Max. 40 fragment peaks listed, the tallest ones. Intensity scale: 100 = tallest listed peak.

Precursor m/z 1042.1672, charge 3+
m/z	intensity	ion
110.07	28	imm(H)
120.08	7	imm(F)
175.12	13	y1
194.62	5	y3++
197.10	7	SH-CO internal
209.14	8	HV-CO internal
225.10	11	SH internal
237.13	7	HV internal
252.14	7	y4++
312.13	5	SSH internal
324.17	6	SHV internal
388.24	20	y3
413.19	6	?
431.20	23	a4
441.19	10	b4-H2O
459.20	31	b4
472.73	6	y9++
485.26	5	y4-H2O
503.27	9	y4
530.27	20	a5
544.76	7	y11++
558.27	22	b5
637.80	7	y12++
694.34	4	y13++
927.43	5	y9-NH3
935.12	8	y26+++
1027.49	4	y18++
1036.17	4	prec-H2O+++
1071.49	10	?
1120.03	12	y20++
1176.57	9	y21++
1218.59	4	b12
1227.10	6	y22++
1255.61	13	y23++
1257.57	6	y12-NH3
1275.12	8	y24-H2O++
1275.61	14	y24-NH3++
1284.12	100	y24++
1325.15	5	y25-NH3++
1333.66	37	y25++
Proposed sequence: FSSHVGGTLGQFYQEVLWGSPAASDDGRR
Confidence: 99%
Mods: none | Monoisotopic mass: 3123.4799 Da | Error: -0.0 ppm | Intensity explained: 97% | Bonds covered: 16 of 28 | From protein: Inter-alpha-trypsin inhibitor heavy chain H4 (ITIH4, Q14624) | Residues: 867-895 | Taxon: Homo sapiens | Residues whose order the peaks leave open: F1-S3, G10-Q11, Y13-V16, G19-S20, P21-D25, G27-R28

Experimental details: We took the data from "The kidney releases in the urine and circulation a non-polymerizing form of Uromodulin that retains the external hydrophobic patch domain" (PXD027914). The sample under study is from Homo sapiens. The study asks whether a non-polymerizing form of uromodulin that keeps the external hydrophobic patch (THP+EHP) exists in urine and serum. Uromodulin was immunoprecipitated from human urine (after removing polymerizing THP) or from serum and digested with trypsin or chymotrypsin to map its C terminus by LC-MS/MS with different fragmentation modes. Proteolysis: trypsin. Fragmentation = HCD.